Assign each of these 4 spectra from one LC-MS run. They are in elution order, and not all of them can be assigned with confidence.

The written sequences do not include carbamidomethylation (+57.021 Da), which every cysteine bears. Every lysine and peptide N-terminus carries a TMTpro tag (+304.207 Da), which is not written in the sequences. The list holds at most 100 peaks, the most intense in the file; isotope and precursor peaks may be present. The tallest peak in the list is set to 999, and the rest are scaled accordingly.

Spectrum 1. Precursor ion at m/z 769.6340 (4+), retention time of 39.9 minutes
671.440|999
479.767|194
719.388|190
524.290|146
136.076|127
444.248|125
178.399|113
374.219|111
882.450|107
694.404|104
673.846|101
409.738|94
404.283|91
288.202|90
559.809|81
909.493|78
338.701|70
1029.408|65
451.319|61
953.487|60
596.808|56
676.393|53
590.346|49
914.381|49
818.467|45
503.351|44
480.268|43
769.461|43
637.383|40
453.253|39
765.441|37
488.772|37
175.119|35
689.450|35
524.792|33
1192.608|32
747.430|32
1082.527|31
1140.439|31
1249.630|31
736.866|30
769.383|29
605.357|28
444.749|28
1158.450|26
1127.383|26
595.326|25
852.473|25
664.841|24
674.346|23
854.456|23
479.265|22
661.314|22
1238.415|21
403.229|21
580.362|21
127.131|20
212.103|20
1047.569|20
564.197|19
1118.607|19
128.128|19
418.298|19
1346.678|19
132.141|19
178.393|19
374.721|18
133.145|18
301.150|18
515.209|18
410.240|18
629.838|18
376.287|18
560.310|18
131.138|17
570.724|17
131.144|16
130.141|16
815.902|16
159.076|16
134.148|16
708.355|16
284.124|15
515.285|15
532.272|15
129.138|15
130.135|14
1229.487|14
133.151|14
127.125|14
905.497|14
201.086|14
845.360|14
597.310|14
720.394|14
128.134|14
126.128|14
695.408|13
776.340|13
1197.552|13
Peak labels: y1 +K 451.319 | y2 +E 580.362 | y3 +G 637.383 | y4 +G 694.404 | y5 +A 765.441 | y6 +S 852.473 | y7 +G 909.493 | y10 +PGE 1192.608 | y10++ 596.808 | y11 +G 1249.630 | y12 +P 1346.678 | y12++ 673.846 | b4 605.357 | b5 +A 676.393 | b6 +A 747.430 | b7 +A 818.467 | b8 +S 905.497 | b10 +AA 1047.569 | b11 +A 1118.607 | y4-H2O++ 338.701 | y5-H2O++ 374.219 | y12-H2O++ 664.841 | y13-H3PO4++ 708.355 | y14-H3PO4++ 736.866 | y16-H3PO4++ 815.902 | int GPG 212.103 | int PGE 284.124 | int ASAA 301.150 | tag reporter 126.128 | tag reporter 127.125 | tag reporter 127.131 | tag reporter 128.128 | tag reporter 128.134 | tag reporter 129.138 | tag reporter 130.135 | tag reporter 130.141 | tag reporter 131.138 | tag reporter 131.144 | tag reporter 132.141 | tag reporter 133.145 | tag reporter 133.151 | tag reporter 134.148 | y5-H2O++ M+1 374.721 | y10++ M+1 597.310 | y12++ M+1 674.346 | y4 M+1 695.408
Putative peptide: AASAAAASAAAASAASGS[+79.9663]PGPGEGSAGGEK
Estimated confidence: very likely
Share of listed intensity explained: 29%

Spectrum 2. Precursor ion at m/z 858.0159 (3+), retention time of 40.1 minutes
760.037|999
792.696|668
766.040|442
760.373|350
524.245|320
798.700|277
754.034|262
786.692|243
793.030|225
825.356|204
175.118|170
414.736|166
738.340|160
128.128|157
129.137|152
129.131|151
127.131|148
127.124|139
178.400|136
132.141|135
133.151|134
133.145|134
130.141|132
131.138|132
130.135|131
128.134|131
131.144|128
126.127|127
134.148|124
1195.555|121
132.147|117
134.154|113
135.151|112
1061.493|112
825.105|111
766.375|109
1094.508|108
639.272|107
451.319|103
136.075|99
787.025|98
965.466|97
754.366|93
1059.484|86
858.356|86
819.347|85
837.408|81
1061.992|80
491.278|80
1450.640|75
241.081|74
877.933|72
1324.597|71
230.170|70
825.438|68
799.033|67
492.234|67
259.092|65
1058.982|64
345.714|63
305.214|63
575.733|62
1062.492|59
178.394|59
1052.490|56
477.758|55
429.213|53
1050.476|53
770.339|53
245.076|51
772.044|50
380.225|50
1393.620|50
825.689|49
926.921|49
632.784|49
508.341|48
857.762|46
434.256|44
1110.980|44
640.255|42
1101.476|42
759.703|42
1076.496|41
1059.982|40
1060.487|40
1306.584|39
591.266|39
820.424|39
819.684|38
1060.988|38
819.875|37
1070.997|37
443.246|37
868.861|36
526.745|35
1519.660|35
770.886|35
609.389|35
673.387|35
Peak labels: y1 +R 175.118 | y4 +FSD 524.245 | y5 +D 639.272 | y6 +V 738.340 | y7 +V 837.408 | y8 +Q 965.466 | y9 +E 1094.508 | y10 +T 1195.555 | y11 +E 1324.597 | b3++ +QTR 345.714 | b4++ +S[+79.9663] 429.213 | y9-H2O 1076.496 | y11-H2O 1306.584 | y12-H3PO4 1393.620 | y13-H3PO4 1450.640 | b3-NH3 673.387 | b4-H3PO4++ 380.225 | b6-H3PO4++ 492.234 | b7-H3PO4++ 575.733 | b8-H3PO4++ 640.255 | b12-H3PO4++ 868.861 | parent-H3PO4+++ 825.356 | cleaved tag 305.214 | tag reporter 126.127 | tag reporter 127.124 | tag reporter 127.131 | tag reporter 128.128 | tag reporter 128.134 | tag reporter 129.131 | tag reporter 129.137 | tag reporter 130.135 | tag reporter 130.141 | tag reporter 131.138 | tag reporter 131.144 | tag reporter 132.141 | tag reporter 132.147 | tag reporter 133.145 | tag reporter 133.151 | tag reporter 134.148 | tag reporter 134.154 | tag reporter 135.151 | parent-H3PO4+++ M+1 825.689
Putative peptide: QTRS[+79.9663]S[+79.9663]GS[+79.9663]ETEQVVDFSDR
Estimated confidence: very likely
Share of listed intensity explained: 41%
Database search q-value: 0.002

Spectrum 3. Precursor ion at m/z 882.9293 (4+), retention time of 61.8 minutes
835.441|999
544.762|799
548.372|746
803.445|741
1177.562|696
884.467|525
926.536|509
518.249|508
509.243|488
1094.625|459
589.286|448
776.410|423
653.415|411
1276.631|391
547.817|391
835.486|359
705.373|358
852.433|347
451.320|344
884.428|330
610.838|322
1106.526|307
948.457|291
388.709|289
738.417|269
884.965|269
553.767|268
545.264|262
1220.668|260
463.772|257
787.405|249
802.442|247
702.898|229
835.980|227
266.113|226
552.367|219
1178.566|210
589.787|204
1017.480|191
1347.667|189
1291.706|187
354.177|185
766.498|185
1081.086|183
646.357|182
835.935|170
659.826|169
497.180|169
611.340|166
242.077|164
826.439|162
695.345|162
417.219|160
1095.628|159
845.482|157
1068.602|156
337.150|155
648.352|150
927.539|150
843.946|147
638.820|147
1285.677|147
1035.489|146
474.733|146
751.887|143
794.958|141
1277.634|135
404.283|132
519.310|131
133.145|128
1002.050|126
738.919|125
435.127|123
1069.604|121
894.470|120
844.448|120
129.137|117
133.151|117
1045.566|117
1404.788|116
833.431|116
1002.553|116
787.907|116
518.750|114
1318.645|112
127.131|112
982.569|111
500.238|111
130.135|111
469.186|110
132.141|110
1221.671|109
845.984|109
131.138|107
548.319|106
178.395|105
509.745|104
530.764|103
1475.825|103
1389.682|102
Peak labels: no ion series assigned
Putative peptide: no reliable match

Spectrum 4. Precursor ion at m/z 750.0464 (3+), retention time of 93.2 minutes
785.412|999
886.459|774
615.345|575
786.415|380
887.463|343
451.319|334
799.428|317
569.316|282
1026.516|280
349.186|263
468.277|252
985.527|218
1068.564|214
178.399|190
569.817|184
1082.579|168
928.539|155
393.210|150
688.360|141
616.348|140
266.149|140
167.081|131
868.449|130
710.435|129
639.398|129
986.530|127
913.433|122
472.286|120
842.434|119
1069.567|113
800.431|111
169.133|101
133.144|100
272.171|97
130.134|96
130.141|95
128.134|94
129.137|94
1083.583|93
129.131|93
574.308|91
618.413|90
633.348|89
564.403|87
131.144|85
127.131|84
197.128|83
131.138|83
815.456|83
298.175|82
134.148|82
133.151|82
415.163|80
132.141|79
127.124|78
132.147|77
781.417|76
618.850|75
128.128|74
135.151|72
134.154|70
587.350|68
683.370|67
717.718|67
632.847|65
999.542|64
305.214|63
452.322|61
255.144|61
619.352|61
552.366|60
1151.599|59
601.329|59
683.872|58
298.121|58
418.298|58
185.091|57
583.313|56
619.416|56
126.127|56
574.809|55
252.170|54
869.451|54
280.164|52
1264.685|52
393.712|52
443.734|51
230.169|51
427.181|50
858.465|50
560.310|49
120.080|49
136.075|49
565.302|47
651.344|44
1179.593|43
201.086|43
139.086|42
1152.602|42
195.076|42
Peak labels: y2 +PR 272.171 | y4 +SL 472.286 | y5 +E 601.329 | y6 +S 688.360 | y7 +P 785.412 | y7++ 393.210 | y8++ +T 443.734 | y9 +V 985.527 | y10 +P 1082.579 | b1 +Y 468.277 | b2 +F 615.345 | b4 +PS 799.428 | b5 +S 886.459 | b6 +L 999.542 | y2-NH3 255.144 | y5-H2O 583.313 | y11-H3PO4 1151.599 | y12-H3PO4++ 632.847 | b4-H2O 781.417 | b5-H2O 868.449 | b7-H3PO4 1068.564 | b9-H3PO4 1264.685 | a2 587.350 | a5 858.465 | int PS-H2O 167.081 | int PV-CO 169.133 | int PS 185.091 | int PV 197.128 | int PVT-H2O 280.164 | int PVT 298.175 | F immonium 120.080 | Y immonium 136.075 | cleaved tag 305.214 | tag reporter 126.127 | tag reporter 127.124 | tag reporter 127.131 | tag reporter 128.128 | tag reporter 128.134 | tag reporter 129.131 | tag reporter 129.137 | tag reporter 130.134 | tag reporter 130.141 | tag reporter 131.138 | tag reporter 131.144 | tag reporter 132.141 | tag reporter 132.147 | tag reporter 133.144 | tag reporter 133.151 | tag reporter 134.148 | tag reporter 134.154 | tag reporter 135.151 | y7++ M+1 393.712 | b2 M+1 616.348 | y12-H3PO4++ M+1 633.348 | y7 M+1 786.415 | b4 M+1 800.431 | b5-H2O M+1 869.451 | b5 M+1 887.463 | y9 M+1 986.530 | b7-H3PO4 M+1 1069.567 | y10 M+1 1083.583 | y11-H3PO4 M+1 1152.602
Putative peptide: YFPSSLS[+79.9663]PVTPSESLPR
Estimated confidence: toss-up
Next best: YFPSS[+79.9663]LSPVTPSESLPR, long shot

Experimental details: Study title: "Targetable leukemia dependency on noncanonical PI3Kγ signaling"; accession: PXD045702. Sample organism: Homo sapiens. Proteins were proteolysed with trypsin. Spectra were recorded on Orbitrap Fusion Lumos using HCD fragmentation.